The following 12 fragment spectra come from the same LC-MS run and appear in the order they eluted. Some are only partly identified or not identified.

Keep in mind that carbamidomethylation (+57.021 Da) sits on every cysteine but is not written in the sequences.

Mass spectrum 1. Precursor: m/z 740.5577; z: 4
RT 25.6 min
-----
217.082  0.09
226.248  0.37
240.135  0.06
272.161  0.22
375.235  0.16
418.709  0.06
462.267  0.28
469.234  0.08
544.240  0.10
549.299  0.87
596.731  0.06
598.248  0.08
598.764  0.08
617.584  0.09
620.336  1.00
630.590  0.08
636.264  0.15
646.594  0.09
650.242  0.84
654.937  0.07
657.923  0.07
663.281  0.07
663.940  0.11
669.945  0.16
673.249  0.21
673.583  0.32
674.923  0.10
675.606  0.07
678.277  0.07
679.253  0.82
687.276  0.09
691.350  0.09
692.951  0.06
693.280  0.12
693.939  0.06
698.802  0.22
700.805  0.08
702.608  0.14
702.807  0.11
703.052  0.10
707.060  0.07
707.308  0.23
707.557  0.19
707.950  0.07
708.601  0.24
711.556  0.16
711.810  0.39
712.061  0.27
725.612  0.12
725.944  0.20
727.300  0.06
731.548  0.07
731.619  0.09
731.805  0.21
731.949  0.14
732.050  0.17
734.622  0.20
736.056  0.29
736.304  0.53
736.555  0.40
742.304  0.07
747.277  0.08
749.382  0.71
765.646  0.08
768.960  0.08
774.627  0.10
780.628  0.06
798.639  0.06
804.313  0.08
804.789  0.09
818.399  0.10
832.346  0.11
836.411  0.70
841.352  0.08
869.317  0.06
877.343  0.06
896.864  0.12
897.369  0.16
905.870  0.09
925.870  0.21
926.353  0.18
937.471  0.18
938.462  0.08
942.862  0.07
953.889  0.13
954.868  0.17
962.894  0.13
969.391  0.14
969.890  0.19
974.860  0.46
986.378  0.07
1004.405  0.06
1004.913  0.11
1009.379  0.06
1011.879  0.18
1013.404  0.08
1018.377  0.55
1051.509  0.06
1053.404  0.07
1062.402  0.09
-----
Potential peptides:
* KENGDHKEEEEATS(ph)DENTSEASSSLR (prob. 65%)
* KENGDHKEEEEAT(ph)SDENTSEASSSLR (prob. 30%)
The doubt is over which residue is modified.
Measured neutral mass: 2958.202 Da
Explained peaks (top candidate):
y3 375.235
y4 462.267
y5 549.299
y6 620.336
y7 749.382
y8 836.411
y8++ 418.709
y9 937.471
y9++ 469.234
y10 1051.509
b5 544.240
b10++ 598.764
b11++ 663.281
b12++ 698.802
b16++ 954.868
b17++ 1011.879
b17+++ 674.923
b18++ 1062.402
b18+++ 708.601
b20+++ 780.628
b21+++ 804.313
y8-H2O 818.399
b2-H2O 240.135
b15-H3PO4++ 841.352
b16-H3PO4++ 905.870
b17-H3PO4++ 962.894
b18-H3PO4++ 1013.404
b18-H2O++ 1053.404
parent-H2O++++ 736.056
parent-NH3++++ 736.304
parent-NH3++++ iso1 736.555

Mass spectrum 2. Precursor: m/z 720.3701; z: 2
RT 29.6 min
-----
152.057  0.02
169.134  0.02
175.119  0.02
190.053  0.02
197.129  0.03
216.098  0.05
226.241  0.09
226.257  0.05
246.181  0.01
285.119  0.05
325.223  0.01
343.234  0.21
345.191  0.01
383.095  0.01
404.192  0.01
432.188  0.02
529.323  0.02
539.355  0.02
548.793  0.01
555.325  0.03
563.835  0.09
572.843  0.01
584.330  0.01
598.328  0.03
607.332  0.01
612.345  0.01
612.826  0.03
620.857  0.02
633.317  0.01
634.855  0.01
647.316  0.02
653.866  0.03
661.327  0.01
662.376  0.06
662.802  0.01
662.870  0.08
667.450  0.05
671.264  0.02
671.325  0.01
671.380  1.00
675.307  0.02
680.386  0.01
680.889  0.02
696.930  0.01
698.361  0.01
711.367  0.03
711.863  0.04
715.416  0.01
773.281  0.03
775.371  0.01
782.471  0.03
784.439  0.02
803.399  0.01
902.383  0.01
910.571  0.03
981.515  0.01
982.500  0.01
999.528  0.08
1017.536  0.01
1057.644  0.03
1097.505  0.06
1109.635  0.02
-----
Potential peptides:
* TNS(ph)FKDKPVPVK (prob. 99%)
Elemental formula: C62H103N16O21P
Precursor error: +2.4 ppm
Cleavages seen: 9 of 11
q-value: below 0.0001
Measured neutral mass: 1438.726 Da
Explained peaks:
y2 246.181
y3 343.234
y5 539.355
y6 667.450
y7 782.471
y8 910.571
y9 1057.644
y9++ 529.323
y10++ 612.826
b2 216.098
b3 383.095
b6 773.281
b9 1097.505
b11++ 647.316
y3-H2O 325.223
y10-H3PO4++ 563.835
y11-H3PO4++ 620.857
y11-NH3++ 661.327
b3-H3PO4 285.119
b4-H3PO4 432.188
b6-H3PO4 675.307
b7-H3PO4 803.399
b9-H3PO4 999.528
b10-H3PO4++ 548.793
b11-H3PO4++ 598.328
parent-H3PO4++ 671.380
parent-H2O++ 711.367
parent-NH3++ 711.863
internal-PV-CO 169.134
internal-PV 197.129

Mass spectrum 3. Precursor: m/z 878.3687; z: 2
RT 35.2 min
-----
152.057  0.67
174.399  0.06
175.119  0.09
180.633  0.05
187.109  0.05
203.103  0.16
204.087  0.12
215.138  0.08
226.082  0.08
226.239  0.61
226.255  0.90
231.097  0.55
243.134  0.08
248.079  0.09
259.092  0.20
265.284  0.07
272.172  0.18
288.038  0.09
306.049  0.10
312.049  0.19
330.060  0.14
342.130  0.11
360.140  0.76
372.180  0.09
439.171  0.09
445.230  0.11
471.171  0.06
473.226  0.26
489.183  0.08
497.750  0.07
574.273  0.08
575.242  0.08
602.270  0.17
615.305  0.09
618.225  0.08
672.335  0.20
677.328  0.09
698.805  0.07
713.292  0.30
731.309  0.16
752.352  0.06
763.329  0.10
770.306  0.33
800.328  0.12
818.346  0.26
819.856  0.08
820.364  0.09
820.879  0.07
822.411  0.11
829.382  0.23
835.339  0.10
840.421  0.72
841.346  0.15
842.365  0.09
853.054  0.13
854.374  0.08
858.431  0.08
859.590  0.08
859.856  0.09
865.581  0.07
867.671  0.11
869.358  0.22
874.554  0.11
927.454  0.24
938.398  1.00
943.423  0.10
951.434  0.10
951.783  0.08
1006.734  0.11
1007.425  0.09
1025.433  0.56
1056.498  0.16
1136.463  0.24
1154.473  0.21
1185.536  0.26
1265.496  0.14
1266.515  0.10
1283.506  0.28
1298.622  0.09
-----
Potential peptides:
* TEEIEESPAGPSSGS(ph)AK (prob. 55%)
* TEEIEESPAGPSS(ph)GSAK (prob. 30%)
* TEEIEESPAGPS(ph)SGSAK (prob. 15%)
The doubt is over which residue is modified.
Measured neutral mass: 1754.723 Da
Explained peaks (top candidate):
y7 713.292
y8 770.306
y9 841.346
y10 938.398
y11 1025.433
y12 1154.473
y13 1283.506
y14++ 698.805
y15++ 763.329
b2 231.097
b3 360.140
b4 473.226
b5 602.270
b6 731.309
b7 818.346
y7-H3PO4 615.305
y8-H3PO4 672.335
y10-H3PO4 840.421
y11-H3PO4 927.454
y11-H2O 1007.425
y12-H3PO4 1056.498
y12-H2O 1136.463
y13-H3PO4 1185.536
y13-H2O 1265.496
y14-H3PO4 1298.622
b3-H2O 342.130
b7-H2O 800.328
a2 203.103
a4 445.230
a5 574.273
parent-H3PO4++ 829.382
parent-H2O++ 869.358
internal-EI-CO 215.138
internal-EI 243.134
internal-EE 259.092
internal-EEI 372.180

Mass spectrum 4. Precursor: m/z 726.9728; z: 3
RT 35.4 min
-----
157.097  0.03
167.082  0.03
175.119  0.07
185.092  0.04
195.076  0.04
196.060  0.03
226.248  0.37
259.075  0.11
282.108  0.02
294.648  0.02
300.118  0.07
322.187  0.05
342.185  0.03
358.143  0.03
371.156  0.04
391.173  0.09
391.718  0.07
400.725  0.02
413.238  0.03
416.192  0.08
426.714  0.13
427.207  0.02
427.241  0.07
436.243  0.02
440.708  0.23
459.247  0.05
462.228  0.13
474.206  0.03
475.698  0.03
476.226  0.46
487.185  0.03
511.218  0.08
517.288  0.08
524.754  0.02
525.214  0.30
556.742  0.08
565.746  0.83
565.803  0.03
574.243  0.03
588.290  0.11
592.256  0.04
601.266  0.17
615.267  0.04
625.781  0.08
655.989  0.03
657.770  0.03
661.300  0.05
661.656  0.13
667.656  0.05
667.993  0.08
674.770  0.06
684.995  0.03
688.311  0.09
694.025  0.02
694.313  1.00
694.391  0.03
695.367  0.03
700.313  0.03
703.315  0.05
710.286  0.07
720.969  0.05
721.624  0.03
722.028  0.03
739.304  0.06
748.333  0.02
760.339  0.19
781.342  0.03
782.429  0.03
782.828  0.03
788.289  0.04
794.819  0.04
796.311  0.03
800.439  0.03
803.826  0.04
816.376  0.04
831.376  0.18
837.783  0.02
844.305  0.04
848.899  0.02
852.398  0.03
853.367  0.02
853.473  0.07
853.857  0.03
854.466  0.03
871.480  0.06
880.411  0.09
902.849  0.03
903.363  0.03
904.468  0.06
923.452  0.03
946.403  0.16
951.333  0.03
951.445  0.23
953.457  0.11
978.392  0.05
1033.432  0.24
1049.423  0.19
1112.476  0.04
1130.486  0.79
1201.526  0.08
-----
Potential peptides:
* YKRS(ph)PS(ph)VAPSDAGDEHFR (prob. 98%)
Elemental formula: C87H133N27O35P2
Precursor error: +1.5 ppm
Cleavages seen: 12 of 17
Measured neutral mass: 2177.897 Da
Explained peaks:
y1 175.119
y2 322.187
y3 459.247
y4 588.290
y4++ 294.648
y5 703.315
y6 760.339
y7 831.376
y7++ 416.192
y8 946.403
y9 1033.432
y10 1130.486
y10++ 565.746
y11 1201.526
y11++ 601.266
y14++ 782.828
b4 615.267
b7 978.392
b8 1049.423
b8++ 525.214
b11++ 674.770
b12++ 710.286
b14++ 796.311
y10-H2O 1112.476
y10-H2O++ 556.742
y11-H2O++ 592.256
b4-H3PO4 517.288
b6-H3PO4 781.342
b6-H3PO4++ 391.173
b7-H3PO4 880.411
b7-H3PO4++ 440.708
b8-H3PO4 951.445
b8-H3PO4++ 476.226
b9-H3PO4++ 524.754
b11-H3PO4++ 625.781
b12-H3PO4++ 661.300
parent-H3PO4+++ 694.313
parent-H2O+++ 720.969
internal-PS-CO 157.097
internal-PS-H2O 167.082
internal-PS 185.092
internal-PSD-H2O 282.108
internal-PSD 300.118
internal-APSD 371.156

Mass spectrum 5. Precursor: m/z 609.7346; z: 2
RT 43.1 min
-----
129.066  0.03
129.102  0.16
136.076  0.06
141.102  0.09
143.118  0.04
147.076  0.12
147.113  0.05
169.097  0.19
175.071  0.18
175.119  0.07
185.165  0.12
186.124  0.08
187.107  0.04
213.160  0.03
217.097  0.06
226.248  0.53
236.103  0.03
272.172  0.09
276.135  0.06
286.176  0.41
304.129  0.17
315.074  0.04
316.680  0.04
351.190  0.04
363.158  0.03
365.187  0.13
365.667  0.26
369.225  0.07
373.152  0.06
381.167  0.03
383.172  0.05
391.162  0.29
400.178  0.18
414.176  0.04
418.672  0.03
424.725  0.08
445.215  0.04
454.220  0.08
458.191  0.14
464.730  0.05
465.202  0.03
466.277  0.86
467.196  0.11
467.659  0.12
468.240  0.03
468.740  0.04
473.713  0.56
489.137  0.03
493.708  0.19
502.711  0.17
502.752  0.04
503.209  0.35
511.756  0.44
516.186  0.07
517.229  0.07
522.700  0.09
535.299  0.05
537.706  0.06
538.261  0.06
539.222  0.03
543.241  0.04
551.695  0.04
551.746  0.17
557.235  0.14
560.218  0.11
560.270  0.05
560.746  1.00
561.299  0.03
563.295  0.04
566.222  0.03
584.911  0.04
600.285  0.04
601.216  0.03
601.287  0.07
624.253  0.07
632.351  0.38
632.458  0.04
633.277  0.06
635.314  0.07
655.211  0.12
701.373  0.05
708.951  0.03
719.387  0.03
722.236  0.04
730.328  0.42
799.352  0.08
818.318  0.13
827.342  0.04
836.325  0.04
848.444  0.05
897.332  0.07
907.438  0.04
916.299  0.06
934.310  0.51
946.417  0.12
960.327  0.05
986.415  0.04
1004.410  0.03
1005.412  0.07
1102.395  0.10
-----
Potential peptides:
* SSFS(ph)PS(ph)PPPR (prob. 99%)
Elemental formula: C47H73N13O21P2
Precursor error: +2.2 ppm
Cleavages seen: 9 of 9
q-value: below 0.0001
Measured neutral mass: 1217.455 Da
Explained peaks:
y1 175.119
y2 272.172
y3 369.225
y4 466.277
y5 633.277
y6 730.328
y6++ 365.667
y7 897.332
y8++ 522.700
y9++ 566.222
b2 175.071
b4 489.137
y5-H3PO4 535.299
y6-H3PO4 632.351
y6-H3PO4++ 316.680
y7-H3PO4 799.352
y7-H3PO4++ 400.178
y8-H3PO4 946.417
y8-H3PO4++ 473.713
y9-H3PO4++ 517.229
b3-H2O 304.129
b4-H3PO4 391.162
b6-H3PO4 655.211
a2 147.076
parent-H3PO4++ 560.746
parent-NH3++ 601.216
internal-FS(ph) 315.074

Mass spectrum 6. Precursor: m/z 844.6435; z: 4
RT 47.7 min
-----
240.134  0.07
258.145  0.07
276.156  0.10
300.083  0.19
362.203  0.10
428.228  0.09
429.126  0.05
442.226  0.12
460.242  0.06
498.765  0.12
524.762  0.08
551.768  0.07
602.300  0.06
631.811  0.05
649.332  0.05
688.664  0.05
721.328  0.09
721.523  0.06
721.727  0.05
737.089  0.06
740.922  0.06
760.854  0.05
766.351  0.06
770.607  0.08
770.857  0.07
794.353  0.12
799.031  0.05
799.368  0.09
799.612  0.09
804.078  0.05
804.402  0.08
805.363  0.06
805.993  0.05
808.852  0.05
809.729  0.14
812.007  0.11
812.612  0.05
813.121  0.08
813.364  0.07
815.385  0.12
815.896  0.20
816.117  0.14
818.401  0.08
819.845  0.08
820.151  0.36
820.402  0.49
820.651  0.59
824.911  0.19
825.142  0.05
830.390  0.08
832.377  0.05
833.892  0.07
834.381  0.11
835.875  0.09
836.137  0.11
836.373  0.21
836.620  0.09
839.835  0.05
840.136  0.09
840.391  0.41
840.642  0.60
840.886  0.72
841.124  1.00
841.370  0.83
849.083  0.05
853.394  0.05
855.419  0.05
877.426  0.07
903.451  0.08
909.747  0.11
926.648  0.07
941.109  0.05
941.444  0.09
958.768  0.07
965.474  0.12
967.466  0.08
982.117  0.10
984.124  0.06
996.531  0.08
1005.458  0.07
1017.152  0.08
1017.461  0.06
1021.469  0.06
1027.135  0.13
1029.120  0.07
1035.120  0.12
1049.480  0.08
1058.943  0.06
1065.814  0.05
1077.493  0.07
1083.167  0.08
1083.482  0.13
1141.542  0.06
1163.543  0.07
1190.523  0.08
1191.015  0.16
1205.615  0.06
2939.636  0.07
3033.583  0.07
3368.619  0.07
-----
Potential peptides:
* KTGFSQPHLPNS(ph)ERSPSQNTHFEANAASQK (prob. 45%)
* KTGFSQPHLPNSERS(ph)PSQNTHFEANAASQK (prob. 45%)
The doubt is over which residue is modified.
Measured neutral mass: 3374.545 Da
Explained peaks (top candidate):
y3 362.203
y8 818.401
y9 965.474
y10++ 551.768
y11++ 602.300
y15++ 815.385
y21++ 1190.523
y24+++ 909.747
y28+++ 1049.480
y29+++ 1083.167
b6 649.332
b8++ 442.226
b9 996.531
b9++ 498.765
b14++ 830.390
b22+++ 853.394
b27+++ 1005.458
y2-NH3 258.145
y21-H3PO4++ 1141.542
b15-H3PO4++ 824.911
b18-NH3++ 1021.469
parent-H3PO4++++ 820.151
parent-H2O++++ 840.136
parent-NH3++++ 840.391
internal-RSPS 428.228
parent-H3PO4++++ iso1 820.402
parent-H3PO4++++ iso2 820.651
parent-NH3++++ iso1 840.642
parent-NH3++++ iso2 840.886
y21++ iso1 1191.015

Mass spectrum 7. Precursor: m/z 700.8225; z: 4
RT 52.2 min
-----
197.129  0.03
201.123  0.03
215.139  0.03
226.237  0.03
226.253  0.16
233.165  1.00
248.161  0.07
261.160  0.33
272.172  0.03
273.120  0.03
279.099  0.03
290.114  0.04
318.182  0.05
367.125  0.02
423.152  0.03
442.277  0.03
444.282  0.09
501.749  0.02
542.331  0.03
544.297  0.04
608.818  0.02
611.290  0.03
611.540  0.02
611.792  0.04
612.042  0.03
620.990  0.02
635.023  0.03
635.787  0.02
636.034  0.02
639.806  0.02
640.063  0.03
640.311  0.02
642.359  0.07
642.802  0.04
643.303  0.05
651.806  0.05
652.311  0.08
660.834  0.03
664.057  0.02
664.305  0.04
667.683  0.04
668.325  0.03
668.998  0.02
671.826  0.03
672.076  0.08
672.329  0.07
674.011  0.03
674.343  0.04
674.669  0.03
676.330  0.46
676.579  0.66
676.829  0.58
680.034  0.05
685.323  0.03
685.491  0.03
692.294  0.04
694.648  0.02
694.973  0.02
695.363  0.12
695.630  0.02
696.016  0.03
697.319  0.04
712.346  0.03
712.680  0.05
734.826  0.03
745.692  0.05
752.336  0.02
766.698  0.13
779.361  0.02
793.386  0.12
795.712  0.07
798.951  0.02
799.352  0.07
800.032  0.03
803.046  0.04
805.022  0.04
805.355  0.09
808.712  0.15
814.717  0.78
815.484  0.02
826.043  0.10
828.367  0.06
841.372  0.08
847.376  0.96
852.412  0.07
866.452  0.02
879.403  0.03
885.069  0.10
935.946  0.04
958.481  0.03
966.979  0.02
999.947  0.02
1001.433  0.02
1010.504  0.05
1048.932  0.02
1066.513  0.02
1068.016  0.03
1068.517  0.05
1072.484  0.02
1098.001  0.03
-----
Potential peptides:
* FLGSYDSSDKEKEELS(ph)EM(ox)GKPVTK (prob. 95%)
Elemental formula: C117H187N28O47PS
Precursor error: +1.7 ppm
Cleavages seen: 7 of 23
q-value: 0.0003
Measured neutral mass: 2799.261 Da
Explained peaks:
y2 248.161
y4 444.282
y9 1072.484
y20+++ 799.352
y21+++ 828.367
y22+++ 847.376
y22++++ 635.787
y23+++ 885.069
y23++++ 664.057
b2 261.160
b3 318.182
y10-H3PO4++ 544.297
y11-H3PO4++ 608.818
y17-H3PO4++ 966.979
y18-H3PO4++ 1010.504
y19-H3PO4++ 1068.016
b13-H2O++ 734.826
a2 233.165
parent-H3PO4++++ 676.330
internal-GSYD 423.152
y22++++ iso1 636.034
y23++++ iso1 664.305
parent-H3PO4++++ iso1 676.579
parent-H3PO4++++ iso2 676.829
y19-H3PO4++ iso1 1068.517

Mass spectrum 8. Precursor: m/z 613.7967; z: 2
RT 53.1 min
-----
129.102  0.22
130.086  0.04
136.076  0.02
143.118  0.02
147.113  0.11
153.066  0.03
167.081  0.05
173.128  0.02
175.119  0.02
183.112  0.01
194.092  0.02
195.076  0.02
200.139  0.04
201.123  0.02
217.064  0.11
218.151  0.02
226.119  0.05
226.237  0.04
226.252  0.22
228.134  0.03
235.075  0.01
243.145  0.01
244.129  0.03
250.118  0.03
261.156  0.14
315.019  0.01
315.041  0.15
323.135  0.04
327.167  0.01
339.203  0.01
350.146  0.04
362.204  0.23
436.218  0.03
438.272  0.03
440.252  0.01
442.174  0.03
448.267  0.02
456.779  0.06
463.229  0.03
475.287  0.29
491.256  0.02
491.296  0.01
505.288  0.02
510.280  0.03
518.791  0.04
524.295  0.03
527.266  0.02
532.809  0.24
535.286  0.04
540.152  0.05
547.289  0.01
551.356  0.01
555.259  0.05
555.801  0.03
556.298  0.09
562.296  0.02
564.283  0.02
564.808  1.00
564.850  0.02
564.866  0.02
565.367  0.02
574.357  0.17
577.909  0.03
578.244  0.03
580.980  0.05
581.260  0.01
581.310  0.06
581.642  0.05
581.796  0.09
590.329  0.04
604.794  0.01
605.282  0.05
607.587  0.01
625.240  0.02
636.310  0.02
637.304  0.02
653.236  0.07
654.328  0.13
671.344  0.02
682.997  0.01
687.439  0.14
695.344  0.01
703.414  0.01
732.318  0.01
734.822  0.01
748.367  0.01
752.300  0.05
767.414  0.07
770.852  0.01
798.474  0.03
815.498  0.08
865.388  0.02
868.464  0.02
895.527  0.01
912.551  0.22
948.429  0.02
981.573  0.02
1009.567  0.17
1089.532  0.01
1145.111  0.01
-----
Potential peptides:
* M(ox)S(ph)PQLVLTNK (prob. 99%)
Elemental formula: C49H88N13O19PS
Precursor error: +0.9 ppm
Cleavages seen: 8 of 9
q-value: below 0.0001
Measured neutral mass: 1225.579 Da
Explained peaks:
y1 147.113
y2 261.156
y3 362.204
y4 475.287
y5 574.357
y6 687.439
y7 815.498
y8 912.551
y8++ 456.779
b2 315.041
b4 540.152
b5 653.236
b6 752.300
b7 865.388
y1-H2O 129.102
y1-NH3 130.086
y2-H2O 243.145
y2-NH3 244.129
y7-NH3 798.474
y8-NH3 895.527
y8-NH3++ 448.267
y9-H3PO4 981.573
b2-H3PO4 217.064
b4-H3PO4 442.174
b5-H3PO4 555.259
b6-H3PO4 654.328
b7-H3PO4 767.414
b8-H3PO4 868.464
b8-H2O 948.429
a5 625.240
parent-H3PO4++ 564.808
parent-CH4SO++ 581.796
parent-H2O++ 604.794
parent-NH3++ 605.282
internal-PQ 226.119
internal-PQL 339.203
internal-PQLV 438.272
internal-PQLVL 551.356

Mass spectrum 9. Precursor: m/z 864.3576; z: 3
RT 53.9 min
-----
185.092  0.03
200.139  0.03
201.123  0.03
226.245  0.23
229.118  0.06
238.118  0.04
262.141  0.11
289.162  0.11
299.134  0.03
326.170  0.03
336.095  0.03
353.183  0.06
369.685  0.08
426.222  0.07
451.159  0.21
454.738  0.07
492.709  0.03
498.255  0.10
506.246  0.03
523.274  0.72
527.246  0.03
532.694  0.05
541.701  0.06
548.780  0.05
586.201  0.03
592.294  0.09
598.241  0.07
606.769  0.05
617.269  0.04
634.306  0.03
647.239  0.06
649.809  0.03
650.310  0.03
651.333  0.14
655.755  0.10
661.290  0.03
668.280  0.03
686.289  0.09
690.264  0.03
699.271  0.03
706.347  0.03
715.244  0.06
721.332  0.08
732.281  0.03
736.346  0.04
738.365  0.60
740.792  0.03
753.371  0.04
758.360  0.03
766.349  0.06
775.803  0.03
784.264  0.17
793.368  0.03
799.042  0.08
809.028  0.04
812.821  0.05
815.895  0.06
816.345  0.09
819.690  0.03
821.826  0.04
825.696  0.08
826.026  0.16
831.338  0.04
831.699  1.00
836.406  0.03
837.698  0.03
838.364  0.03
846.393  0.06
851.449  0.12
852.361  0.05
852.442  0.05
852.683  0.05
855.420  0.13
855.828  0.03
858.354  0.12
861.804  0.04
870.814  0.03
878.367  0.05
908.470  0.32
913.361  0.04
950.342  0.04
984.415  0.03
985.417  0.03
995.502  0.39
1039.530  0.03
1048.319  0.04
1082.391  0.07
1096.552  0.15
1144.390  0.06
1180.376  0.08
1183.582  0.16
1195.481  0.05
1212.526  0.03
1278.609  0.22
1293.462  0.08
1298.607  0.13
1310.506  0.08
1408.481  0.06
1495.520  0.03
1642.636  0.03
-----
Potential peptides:
* S(ph)FDRES(ph)PSNLDSTSGISQPHNR (prob. 99%)
Elemental formula: C99H157N33O45P2
Precursor error: +0.9 ppm
Cleavages seen: 16 of 21
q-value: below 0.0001
Measured neutral mass: 2590.051 Da
Explained peaks:
y2 289.162
y3 426.222
y4 523.274
y4++ 262.141
y5 651.333
y5++ 326.170
y6 738.365
y6++ 369.685
y7 851.449
y8 908.470
y8++ 454.738
y9 995.502
y9++ 498.255
y10 1096.552
y10++ 548.780
y11 1183.582
y11++ 592.294
y12 1298.607
y12++ 649.809
y13++ 706.347
y16++ 855.420
y21++ 1212.526
b4 586.201
b5 715.244
b9 1180.376
b10 1293.462
b10++ 647.239
b11 1408.481
b12 1495.520
b15++ 870.814
y4-NH3 506.246
y5-NH3 634.306
y6-NH3 721.332
b5-H3PO4 617.269
b6-H3PO4 784.264
b8-H2O 1048.319
b9-H3PO4 1082.391
b9-H3PO4++ 541.701
b10-H3PO4 1195.481
b10-H3PO4++ 598.241
b11-H3PO4 1310.506
b11-H3PO4++ 655.755
b12-H3PO4++ 699.271
b15-H3PO4 1642.636
b15-H3PO4++ 821.826
b15-H2O++ 861.804
b16-H3PO4++ 878.367
parent-H3PO4+++ 831.699
parent-H2O+++ 858.354
internal-PS 185.092
internal-IS 201.123
internal-LD 229.118
internal-PSN 299.134
internal-PSNLD 527.246
y12++ iso1 650.310

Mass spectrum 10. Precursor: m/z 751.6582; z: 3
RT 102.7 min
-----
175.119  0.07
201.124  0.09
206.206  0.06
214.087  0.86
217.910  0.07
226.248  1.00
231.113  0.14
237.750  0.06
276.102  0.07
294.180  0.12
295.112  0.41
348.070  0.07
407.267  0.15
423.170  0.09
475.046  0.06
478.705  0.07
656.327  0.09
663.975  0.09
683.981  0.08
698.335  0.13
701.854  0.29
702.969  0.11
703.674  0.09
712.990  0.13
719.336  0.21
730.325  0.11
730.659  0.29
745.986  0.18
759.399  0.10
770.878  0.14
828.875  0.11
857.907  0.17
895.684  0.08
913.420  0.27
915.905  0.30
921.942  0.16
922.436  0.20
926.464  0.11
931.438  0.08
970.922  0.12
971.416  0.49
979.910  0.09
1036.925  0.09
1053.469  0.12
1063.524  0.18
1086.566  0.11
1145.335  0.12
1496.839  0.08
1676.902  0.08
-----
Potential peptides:
* FM(ox)QSSSS(ph)PEIHQFEDLFK (prob. 70%)
* FM(ox)QSSS(ph)SPEIHQFEDLFK (prob. 20%)
The doubt is over which residue is modified.
Measured neutral mass: 2251.953 Da
Explained peaks (top candidate):
y2 294.180
y3 407.267
y7 926.464
y8 1063.524
y11++ 701.854
y13++ 828.875
y15++ 915.905
b2 295.112
b3 423.170
y16-H2O++ 970.922
y16-NH3++ 971.416
b2-CH4SO 231.113
parent-CH4SO+++ 730.325
parent-NH3+++ 745.986

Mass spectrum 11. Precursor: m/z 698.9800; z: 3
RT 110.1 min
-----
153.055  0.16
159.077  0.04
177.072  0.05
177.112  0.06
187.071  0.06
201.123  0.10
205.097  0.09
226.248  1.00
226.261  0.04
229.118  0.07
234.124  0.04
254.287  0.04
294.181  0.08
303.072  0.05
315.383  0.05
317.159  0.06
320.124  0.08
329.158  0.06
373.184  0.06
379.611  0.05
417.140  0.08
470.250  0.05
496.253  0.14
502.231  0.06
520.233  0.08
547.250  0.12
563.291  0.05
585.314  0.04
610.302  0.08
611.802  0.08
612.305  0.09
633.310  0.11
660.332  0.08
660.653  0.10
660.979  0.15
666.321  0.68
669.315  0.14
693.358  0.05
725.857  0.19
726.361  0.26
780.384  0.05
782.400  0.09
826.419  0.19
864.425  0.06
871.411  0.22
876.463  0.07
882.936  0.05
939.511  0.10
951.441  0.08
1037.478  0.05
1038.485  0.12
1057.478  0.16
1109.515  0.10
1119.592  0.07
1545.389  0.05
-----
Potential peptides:
* S(ph)YSNLLDLASGNFHSFSR (prob. 90%)
* SYS(ph)NLLDLASGNFHSFSR (prob. 5%)
The doubt is over which residue is modified.
Elemental formula: C89H132N25O32P
Precursor error: -1.2 ppm
Cleavages seen: 11 of 17
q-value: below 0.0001
Measured neutral mass: 2093.918 Da
Explained peaks (top candidate):
y4 496.253
y5 633.310
y5++ 317.159
y6 780.384
y8 951.441
y9 1038.485
y10 1109.515
y11++ 611.802
y12++ 669.315
y13++ 725.857
y14++ 782.400
y16++ 882.936
b3-H3PO4 320.124
b5-H3PO4 547.250
b6-H3PO4 660.332
a2 303.072
parent-H3PO4+++ 666.321
y11++ iso1 612.305
y13++ iso1 726.361

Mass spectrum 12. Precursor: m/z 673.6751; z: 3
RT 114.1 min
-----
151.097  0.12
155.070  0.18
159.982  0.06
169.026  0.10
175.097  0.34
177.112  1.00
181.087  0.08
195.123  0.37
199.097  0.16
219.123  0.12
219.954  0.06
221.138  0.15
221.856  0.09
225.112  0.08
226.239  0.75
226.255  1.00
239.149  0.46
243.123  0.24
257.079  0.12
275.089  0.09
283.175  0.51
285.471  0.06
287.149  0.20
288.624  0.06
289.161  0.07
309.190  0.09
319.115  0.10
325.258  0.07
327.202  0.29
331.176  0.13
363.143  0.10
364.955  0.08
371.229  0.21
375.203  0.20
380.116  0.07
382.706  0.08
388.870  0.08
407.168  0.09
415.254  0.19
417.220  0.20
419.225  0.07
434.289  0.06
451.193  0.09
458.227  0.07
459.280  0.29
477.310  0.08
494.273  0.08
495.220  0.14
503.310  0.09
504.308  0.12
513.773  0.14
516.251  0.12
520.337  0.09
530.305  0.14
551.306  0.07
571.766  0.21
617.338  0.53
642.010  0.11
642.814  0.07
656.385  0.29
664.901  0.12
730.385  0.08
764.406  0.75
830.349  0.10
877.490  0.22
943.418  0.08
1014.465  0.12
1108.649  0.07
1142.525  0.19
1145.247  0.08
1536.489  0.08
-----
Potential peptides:
* VSS(ph)PHELLAQLFSLQNR (prob. 75%)
* VS(ph)SPHELLAQLFSLQNR (prob. 25%)
The doubt is over which residue is modified.
Measured neutral mass: 2018.003 Da
Explained peaks (top candidate):
y2 289.161
y3 417.220
y4 530.305
y5 617.338
y6 764.406
y6++ 382.706
y7 877.490
b7 830.349
b9 1014.465
b10 1142.525
b10++ 571.766
y8-H2O++ 494.273

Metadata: Organism(s): Arabidopsis thaliana. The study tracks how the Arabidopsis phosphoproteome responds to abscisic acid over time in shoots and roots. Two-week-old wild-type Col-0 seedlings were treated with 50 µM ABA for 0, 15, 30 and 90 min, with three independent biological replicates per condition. Experimental condition: strain: Col-0; genotype: wild type; material: shoot; treatment: abscisic acid (ABA); dose: 50 µM; time: 90 min; extract: phosphopeptide enrichment (HAMMOC). Digestion enzyme: trypsin. Precursors were fragmented using HCD; instrument: Q Exactive.